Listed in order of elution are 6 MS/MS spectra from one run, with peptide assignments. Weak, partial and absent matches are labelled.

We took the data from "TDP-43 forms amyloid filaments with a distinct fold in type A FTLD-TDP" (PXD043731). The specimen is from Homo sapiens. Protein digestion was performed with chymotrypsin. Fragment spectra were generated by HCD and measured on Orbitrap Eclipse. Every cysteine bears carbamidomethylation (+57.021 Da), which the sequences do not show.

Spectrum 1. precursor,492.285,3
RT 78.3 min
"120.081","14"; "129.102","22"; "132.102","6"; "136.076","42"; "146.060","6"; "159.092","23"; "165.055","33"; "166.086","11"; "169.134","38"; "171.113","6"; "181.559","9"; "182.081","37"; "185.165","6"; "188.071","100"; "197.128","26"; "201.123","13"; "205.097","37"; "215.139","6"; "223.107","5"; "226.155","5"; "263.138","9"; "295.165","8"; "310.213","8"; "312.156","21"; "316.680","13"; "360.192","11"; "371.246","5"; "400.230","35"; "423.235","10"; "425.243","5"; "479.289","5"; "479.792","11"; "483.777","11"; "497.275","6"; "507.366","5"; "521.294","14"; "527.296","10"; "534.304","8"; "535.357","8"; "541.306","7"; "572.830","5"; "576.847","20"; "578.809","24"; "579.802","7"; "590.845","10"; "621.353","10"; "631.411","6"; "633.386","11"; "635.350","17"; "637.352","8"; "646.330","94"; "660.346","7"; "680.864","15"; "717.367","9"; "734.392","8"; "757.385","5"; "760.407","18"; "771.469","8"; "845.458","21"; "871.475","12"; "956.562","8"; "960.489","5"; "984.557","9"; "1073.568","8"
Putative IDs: {"FVRAGDPKLPVLY": "99%"}
Monoisotopic mass: 1473.8344 Da | Intensity explained: 27% | Bond coverage: 6 of 12 | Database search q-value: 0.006 | Precursor neutral mass: 1473.833 Da | Order not shown by the fragments: F1-D6, P7-K8
Annotation:
"120.081","14" [imm. F]; "129.102","22" [?]; "132.102","6" [?]; "136.076","42" [imm. Y]; "146.060","6" [?]; "159.092","23" [?]; "165.055","33" [?]; "166.086","11" [?]; "169.134","38" [?]; "171.113","6" [?]; "181.559","9" [?]; "182.081","37" [y1]; "185.165","6" [?]; "188.071","100" [?]; "197.128","26" [?]; "201.123","13" [?]; "205.097","37" [?]; "215.139","6" [?]; "223.107","5" [?]; "226.155","5" [?]; "263.138","9" [?]; "295.165","8" [y2]; "310.213","8" [int. LPV]; "312.156","21" [?]; "316.680","13" [?]; "360.192","11" [?]; "371.246","5" [?]; "400.230","35" [?]; "423.235","10" [?]; "425.243","5" [?]; "479.289","5" [?]; "479.792","11" [?]; "483.777","11" [b9-H2O^2+]; "497.275","6" [?]; "507.366","5" [?]; "521.294","14" [?]; "527.296","10" [?]; "534.304","8" [?]; "535.357","8" [int. PKLPV]; "541.306","7" [b10^2+]; "572.830","5" [?]; "576.847","20" [?]; "578.809","24" [?]; "579.802","7" [?]; "590.845","10" [b11^2+]; "621.353","10" [?]; "631.411","6" [?]; "633.386","11" [?]; "635.350","17" [?]; "637.352","8" [?]; "646.330","94" [b6]; "660.346","7" [?]; "680.864","15" [?]; "717.367","9" [?]; "734.392","8" [?]; "757.385","5" [?]; "760.407","18" [?]; "771.469","8" [?]; "845.458","21" [?]; "871.475","12" [b8]; "956.562","8" [a9]; "960.489","5" [?]; "984.557","9" [b9]; "1073.568","8" [?]

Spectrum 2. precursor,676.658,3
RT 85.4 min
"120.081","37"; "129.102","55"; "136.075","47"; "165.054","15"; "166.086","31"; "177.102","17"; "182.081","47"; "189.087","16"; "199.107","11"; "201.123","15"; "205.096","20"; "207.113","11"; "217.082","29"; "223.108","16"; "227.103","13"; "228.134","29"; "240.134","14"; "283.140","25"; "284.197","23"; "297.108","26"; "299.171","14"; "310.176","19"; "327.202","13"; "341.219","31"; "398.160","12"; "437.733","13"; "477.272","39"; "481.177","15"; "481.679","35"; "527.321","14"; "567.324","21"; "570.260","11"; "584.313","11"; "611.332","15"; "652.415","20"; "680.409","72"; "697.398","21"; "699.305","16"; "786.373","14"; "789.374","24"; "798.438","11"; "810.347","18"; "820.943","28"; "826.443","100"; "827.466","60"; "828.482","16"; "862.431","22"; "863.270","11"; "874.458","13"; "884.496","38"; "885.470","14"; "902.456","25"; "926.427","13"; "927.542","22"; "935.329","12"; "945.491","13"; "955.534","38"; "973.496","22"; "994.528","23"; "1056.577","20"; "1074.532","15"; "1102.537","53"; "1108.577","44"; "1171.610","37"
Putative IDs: {"TSDLRESIAEVQEMEKY": "99%"}
Monoisotopic mass: 2026.9517 Da | Intensity explained: 20% | Bond coverage: 9 of 16 | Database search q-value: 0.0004 | Precursor neutral mass: 2026.952 Da | Order not shown by the fragments: T1-S2, D3-S7, V11-Q12, M14-E15
Annotation:
"120.081","37" [?]; "129.102","55" [?]; "136.075","47" [imm. Y]; "165.054","15" [?]; "166.086","31" [?]; "177.102","17" [?]; "182.081","47" [y1]; "189.087","16" [b2]; "199.107","11" [?]; "201.123","15" [?]; "205.096","20" [?]; "207.113","11" [?]; "217.082","29" [?]; "223.108","16" [?]; "227.103","13" [?]; "228.134","29" [?]; "240.134","14" [?]; "283.140","25" [?]; "284.197","23" [?]; "297.108","26" [?]; "299.171","14" [?]; "310.176","19" [y2]; "327.202","13" [?]; "341.219","31" [?]; "398.160","12" [?]; "437.733","13" [?]; "477.272","39" [?]; "481.177","15" [?]; "481.679","35" [?]; "527.321","14" [?]; "567.324","21" [?]; "570.260","11" [y4]; "584.313","11" [?]; "611.332","15" [?]; "652.415","20" [?]; "680.409","72" [?]; "697.398","21" [?]; "699.305","16" [y5]; "786.373","14" [b14-H2O^2+]; "789.374","24" [b7]; "798.438","11" [?]; "810.347","18" [?]; "820.943","28" [?]; "826.443","100" [?]; "827.466","60" [?]; "828.482","16" [?]; "862.431","22" [?]; "863.270","11" [?]; "874.458","13" [a8]; "884.496","38" [?]; "885.470","14" [?]; "902.456","25" [b8]; "926.427","13" [y7]; "927.542","22" [?]; "935.329","12" [?]; "945.491","13" [?]; "955.534","38" [?]; "973.496","22" [b9]; "994.528","23" [?]; "1056.577","20" [?]; "1074.532","15" [?]; "1102.537","53" [b10]; "1108.577","44" [?]; "1171.610","37" [?]

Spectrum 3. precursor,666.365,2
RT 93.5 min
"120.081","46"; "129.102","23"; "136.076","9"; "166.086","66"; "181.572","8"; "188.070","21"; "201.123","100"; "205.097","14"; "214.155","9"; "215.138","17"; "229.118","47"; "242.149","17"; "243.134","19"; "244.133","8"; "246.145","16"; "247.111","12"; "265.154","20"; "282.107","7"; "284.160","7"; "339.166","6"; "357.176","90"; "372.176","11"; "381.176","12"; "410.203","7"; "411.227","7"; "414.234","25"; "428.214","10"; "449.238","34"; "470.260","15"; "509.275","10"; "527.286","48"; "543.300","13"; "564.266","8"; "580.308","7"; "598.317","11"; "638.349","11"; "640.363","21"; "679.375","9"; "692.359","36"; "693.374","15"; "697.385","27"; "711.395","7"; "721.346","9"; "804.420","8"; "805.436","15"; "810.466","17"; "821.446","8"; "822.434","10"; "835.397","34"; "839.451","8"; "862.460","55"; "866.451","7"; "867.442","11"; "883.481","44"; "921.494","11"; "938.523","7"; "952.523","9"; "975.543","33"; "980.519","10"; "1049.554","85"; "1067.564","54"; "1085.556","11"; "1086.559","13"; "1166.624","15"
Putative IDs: {"DIQLGIKDPSVF": "99%"}
Monoisotopic mass: 1330.7133 Da | Intensity explained: 68% | Bond coverage: 9 of 11 | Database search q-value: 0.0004 | Precursor neutral mass: 1330.715 Da | Order not shown by the fragments: D1-I2, P9-S10
Annotation:
"120.081","46" [imm. F]; "129.102","23" [?]; "136.076","9" [?]; "166.086","66" [y1]; "181.572","8" [?]; "188.070","21" [?]; "201.123","100" [a2]; "205.097","14" [?]; "214.155","9" [int. IQ-CO]; "215.138","17" [?]; "229.118","47" [b2]; "242.149","17" [int. IQ]; "243.134","19" [?]; "244.133","8" [?]; "246.145","16" [?]; "247.111","12" [?]; "265.154","20" [y2]; "282.107","7" [?]; "284.160","7" [int. PSV]; "339.166","6" [b3-H2O]; "357.176","90" [b3]; "372.176","11" [?]; "381.176","12" [?]; "410.203","7" [?]; "411.227","7" [?]; "414.234","25" [int. GIKD]; "428.214","10" [int. KDPS]; "449.238","34" [y4]; "470.260","15" [b4]; "509.275","10" [b5-H2O]; "527.286","48" [b5]; "543.300","13" [y10-H2O^2+]; "564.266","8" [y5]; "580.308","7" [?]; "598.317","11" [?]; "638.349","11" [?]; "640.363","21" [b6]; "679.375","9" [?]; "692.359","36" [y6]; "693.374","15" [?]; "697.385","27" [?]; "711.395","7" [?]; "721.346","9" [?]; "804.420","8" [?]; "805.436","15" [y7]; "810.466","17" [?]; "821.446","8" [?]; "822.434","10" [?]; "835.397","34" [?]; "839.451","8" [?]; "862.460","55" [y8]; "866.451","7" [b8-NH3]; "867.442","11" [?]; "883.481","44" [b8]; "921.494","11" [?]; "938.523","7" [?]; "952.523","9" [?]; "975.543","33" [y9]; "980.519","10" [?]; "1049.554","85" [b10-H2O]; "1067.564","54" [b10]; "1085.556","11" [?]; "1086.559","13" [?]; "1166.624","15" [b11]

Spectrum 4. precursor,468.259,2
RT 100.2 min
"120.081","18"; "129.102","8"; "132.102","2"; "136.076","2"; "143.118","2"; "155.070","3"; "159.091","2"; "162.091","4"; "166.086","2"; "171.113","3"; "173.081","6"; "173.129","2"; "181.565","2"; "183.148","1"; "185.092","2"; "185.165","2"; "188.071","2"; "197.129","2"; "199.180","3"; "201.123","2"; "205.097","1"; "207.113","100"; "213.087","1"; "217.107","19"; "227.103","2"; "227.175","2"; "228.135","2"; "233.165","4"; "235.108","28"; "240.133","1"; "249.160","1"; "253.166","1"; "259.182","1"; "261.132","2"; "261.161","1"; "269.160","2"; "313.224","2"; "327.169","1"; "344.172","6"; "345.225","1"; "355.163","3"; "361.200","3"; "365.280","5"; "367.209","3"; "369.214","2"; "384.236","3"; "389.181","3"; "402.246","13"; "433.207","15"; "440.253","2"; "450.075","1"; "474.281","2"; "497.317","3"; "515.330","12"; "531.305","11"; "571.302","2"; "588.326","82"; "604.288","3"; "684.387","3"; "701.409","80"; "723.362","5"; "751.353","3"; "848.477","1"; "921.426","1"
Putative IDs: {"SFLGGIRW": "50%", "SFIGGIRW": "50%"}
The sequence fits with Ile and with Leu.
Precursor neutral mass: 934.503 Da
Annotation for the first candidate:
"120.081","18" [imm. F]; "129.102","8" [?]; "132.102","2" [?]; "136.076","2" [?]; "143.118","2" [int. LG-CO]; "155.070","3" [?]; "159.091","2" [imm. W]; "162.091","4" [?]; "166.086","2" [?]; "171.113","3" [int. LG]; "173.081","6" [?]; "173.129","2" [?]; "181.565","2" [?]; "183.148","1" [?]; "185.092","2" [?]; "185.165","2" [?]; "188.071","2" [?]; "197.129","2" [?]; "199.180","3" [?]; "201.123","2" [?]; "205.097","1" [y1]; "207.113","100" [a2]; "213.087","1" [?]; "217.107","19" [?]; "227.103","2" [?]; "227.175","2" [?]; "228.135","2" [int. LGG]; "233.165","4" [int. FL-CO]; "235.108","28" [b2]; "240.133","1" [?]; "249.160","1" [?]; "253.166","1" [?]; "259.182","1" [?]; "261.132","2" [?]; "261.161","1" [int. FL]; "269.160","2" [?]; "313.224","2" [?]; "327.169","1" [?]; "344.172","6" [y2-NH3]; "345.225","1" [?]; "355.163","3" [?]; "361.200","3" [y2]; "365.280","5" [?]; "367.209","3" [?]; "369.214","2" [?]; "384.236","3" [int. GGIR]; "389.181","3" [?]; "402.246","13" [?]; "433.207","15" [?]; "440.253","2" [?]; "450.075","1" [?]; "474.281","2" [y3]; "497.317","3" [?]; "515.330","12" [?]; "531.305","11" [y4]; "571.302","2" [y5-NH3]; "588.326","82" [y5]; "604.288","3" [?]; "684.387","3" [y6-NH3]; "701.409","80" [y6]; "723.362","5" [?]; "751.353","3" [?]; "848.477","1" [y7]; "921.426","1" [?]

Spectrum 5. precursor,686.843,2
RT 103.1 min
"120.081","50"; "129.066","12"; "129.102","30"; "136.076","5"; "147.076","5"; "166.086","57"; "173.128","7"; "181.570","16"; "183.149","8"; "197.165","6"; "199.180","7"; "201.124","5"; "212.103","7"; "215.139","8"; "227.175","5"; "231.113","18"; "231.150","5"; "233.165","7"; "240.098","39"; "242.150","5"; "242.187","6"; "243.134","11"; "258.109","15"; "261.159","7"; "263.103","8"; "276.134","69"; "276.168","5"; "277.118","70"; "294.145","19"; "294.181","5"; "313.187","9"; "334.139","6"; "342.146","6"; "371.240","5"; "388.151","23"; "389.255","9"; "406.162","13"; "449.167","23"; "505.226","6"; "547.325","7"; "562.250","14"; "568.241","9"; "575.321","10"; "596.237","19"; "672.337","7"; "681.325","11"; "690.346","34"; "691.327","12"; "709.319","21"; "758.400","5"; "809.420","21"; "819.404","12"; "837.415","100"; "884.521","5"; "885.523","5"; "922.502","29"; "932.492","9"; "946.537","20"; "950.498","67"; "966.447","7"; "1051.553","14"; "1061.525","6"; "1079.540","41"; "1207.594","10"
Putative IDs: {"KIFGEDFIEQF": "99%"}
Monoisotopic mass: 1371.6711 Da | Intensity explained: 72% | Bond coverage: 8 of 10 | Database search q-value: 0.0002 | Precursor neutral mass: 1371.671 Da | Order not shown by the fragments: K1-I2, G4-E5
Annotation:
"120.081","50" [imm. F]; "129.066","12" [?]; "129.102","30" [?]; "136.076","5" [?]; "147.076","5" [?]; "166.086","57" [y1]; "173.128","7" [?]; "181.570","16" [?]; "183.149","8" [?]; "197.165","6" [?]; "199.180","7" [?]; "201.124","5" [?]; "212.103","7" [?]; "215.139","8" [int. IE-CO]; "227.175","5" [?]; "231.113","18" [?]; "231.150","5" [?]; "233.165","7" [int. IF-CO]; "240.098","39" [int. EQ-H2O]; "242.150","5" [?]; "242.187","6" [b2]; "243.134","11" [int. IE]; "258.109","15" [int. EQ]; "261.159","7" [int. IF]; "263.103","8" [int. DF]; "276.134","69" [y2-H2O]; "276.168","5" [?]; "277.118","70" [y2-NH3]; "294.145","19" [y2]; "294.181","5" [?]; "313.187","9" [?]; "334.139","6" [int. FGE]; "342.146","6" [?]; "371.240","5" [b3-H2O]; "388.151","23" [?]; "389.255","9" [b3]; "406.162","13" [y3-NH3]; "449.167","23" [int. FGED]; "505.226","6" [int. EDFI]; "547.325","7" [a5]; "562.250","14" [?]; "568.241","9" [?]; "575.321","10" [b5]; "596.237","19" [?]; "672.337","7" [b6-H2O]; "681.325","11" [?]; "690.346","34" [b6]; "691.327","12" [?]; "709.319","21" [?]; "758.400","5" [?]; "809.420","21" [a7]; "819.404","12" [b7-H2O]; "837.415","100" [b7]; "884.521","5" [?]; "885.523","5" [?]; "922.502","29" [a8]; "932.492","9" [b8-H2O]; "946.537","20" [?]; "950.498","67" [b8]; "966.447","7" [?]; "1051.553","14" [a9]; "1061.525","6" [b9-H2O]; "1079.540","41" [b9]; "1207.594","10" [b10]

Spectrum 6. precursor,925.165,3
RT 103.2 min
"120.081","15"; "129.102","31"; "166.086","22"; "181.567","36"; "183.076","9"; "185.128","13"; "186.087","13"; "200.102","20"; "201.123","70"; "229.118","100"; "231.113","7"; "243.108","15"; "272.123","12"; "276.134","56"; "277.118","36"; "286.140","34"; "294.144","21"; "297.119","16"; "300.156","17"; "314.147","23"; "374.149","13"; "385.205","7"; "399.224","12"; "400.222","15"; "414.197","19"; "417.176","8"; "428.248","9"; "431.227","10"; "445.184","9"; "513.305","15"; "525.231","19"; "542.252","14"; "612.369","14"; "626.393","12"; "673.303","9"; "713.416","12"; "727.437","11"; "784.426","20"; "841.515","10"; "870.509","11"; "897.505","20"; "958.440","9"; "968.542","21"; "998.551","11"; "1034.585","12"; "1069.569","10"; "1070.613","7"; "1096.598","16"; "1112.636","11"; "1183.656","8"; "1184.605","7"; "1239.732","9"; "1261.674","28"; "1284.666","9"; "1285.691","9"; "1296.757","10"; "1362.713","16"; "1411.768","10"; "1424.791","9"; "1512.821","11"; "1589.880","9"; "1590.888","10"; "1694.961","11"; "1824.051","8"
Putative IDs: {"VEANQMLGDLIKVTPSSKIVGDLAQF": "90%"}
Monoisotopic mass: 2772.4732 Da | Intensity explained: 59% | Bond coverage: 11 of 25 | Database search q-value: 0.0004 | Precursor neutral mass: 2772.473 Da | Order not shown by the fragments: V1-E2, L7-D9, K12-V13, P15-A24
Annotation:
"120.081","15" [imm. F]; "129.102","31" [?]; "166.086","22" [y1]; "181.567","36" [?]; "183.076","9" [?]; "185.128","13" [?]; "186.087","13" [?]; "200.102","20" [?]; "201.123","70" [a2]; "229.118","100" [b2]; "231.113","7" [?]; "243.108","15" [?]; "272.123","12" [int. PSS]; "276.134","56" [y2-H2O]; "277.118","36" [y2-NH3]; "286.140","34" [int. LGD]; "294.144","21" [y2]; "297.119","16" [?]; "300.156","17" [b3]; "314.147","23" [int. ANQ]; "374.149","13" [int. NQM]; "385.205","7" [int. VTPS]; "399.224","12" [int. LGDL]; "400.222","15" [?]; "414.197","19" [b4]; "417.176","8" [int. MLGD]; "428.248","9" [?]; "431.227","10" [?]; "445.184","9" [int. ANQM]; "513.305","15" [int. PSSKI]; "525.231","19" [b5-NH3]; "542.252","14" [b5]; "612.369","14" [int. PSSKIV]; "626.393","12" [?]; "673.303","9" [b6]; "713.416","12" [?]; "727.437","11" [?]; "784.426","20" [?]; "841.515","10" [?]; "870.509","11" [?]; "897.505","20" [?]; "958.440","9" [b9]; "968.542","21" [?]; "998.551","11" [?]; "1034.585","12" [?]; "1069.569","10" [?]; "1070.613","7" [?]; "1096.598","16" [?]; "1112.636","11" [?]; "1183.656","8" [?]; "1184.605","7" [b11]; "1239.732","9" [?]; "1261.674","28" [y12]; "1284.666","9" [?]; "1285.691","9" [?]; "1296.757","10" [?]; "1362.713","16" [y13]; "1411.768","10" [b13]; "1424.791","9" [?]; "1512.821","11" [b14]; "1589.880","9" [y15]; "1590.888","10" [y15 isotope]; "1694.961","11" [?]; "1824.051","8" [?]